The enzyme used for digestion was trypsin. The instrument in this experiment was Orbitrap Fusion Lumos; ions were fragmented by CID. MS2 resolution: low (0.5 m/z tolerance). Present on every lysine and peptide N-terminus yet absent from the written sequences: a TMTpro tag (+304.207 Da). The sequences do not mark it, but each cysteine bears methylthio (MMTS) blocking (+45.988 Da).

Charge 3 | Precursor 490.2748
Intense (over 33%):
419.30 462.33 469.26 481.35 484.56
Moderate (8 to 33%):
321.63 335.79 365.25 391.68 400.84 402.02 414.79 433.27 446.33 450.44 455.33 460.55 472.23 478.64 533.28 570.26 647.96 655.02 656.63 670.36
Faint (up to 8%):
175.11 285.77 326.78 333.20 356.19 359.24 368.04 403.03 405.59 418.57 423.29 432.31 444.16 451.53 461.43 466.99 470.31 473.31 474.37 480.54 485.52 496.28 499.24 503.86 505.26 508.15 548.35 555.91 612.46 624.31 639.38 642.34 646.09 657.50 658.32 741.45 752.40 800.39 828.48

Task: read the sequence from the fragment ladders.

With m/z 490.2748 and charge 3+, the precursor has a neutral mass of 1467.803 Da.

We read the y series from the C-terminus, starting from water plus a proton (19.018):
y1 175.11: +156.09 = R
y? 496.28: +321.17 = an unresolved gap
y? 624.31: +128.03 = Q
y? 752.40: +128.09 = Q
Intact peptide (MH+) less the final y ion: 716.41 = an unresolved gap

Reading the b ions from the N-terminus, with a proton (1.007) as the start:
b1 433.27: +432.26 = Q with the terminal +304.21
b2 570.26: +136.99 = H

Between the cleavages of b 570.26 and y 752.40, by the precursor mass: 147.16 = F

That gives QHFQQ[321.17]R; these steps do not settle the rest.

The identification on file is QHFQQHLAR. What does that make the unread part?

- HLA: calculated 321.180, observed 321.17
Calculated mass 1467.802 Da; observed 1467.803 Da.

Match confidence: very high
Ion assignments: 484.56 -> p-H2O^3; 450.44 -> y7^2; 570.26 -> b2; 647.96 -> b8^2; 433.27 -> b1; 423.29 -> b4^2; 752.40 -> y6; 624.31 -> y5; 496.28 -> y4; 555.91 -> b6^2; 175.11 -> y1; 612.46 -> b7^2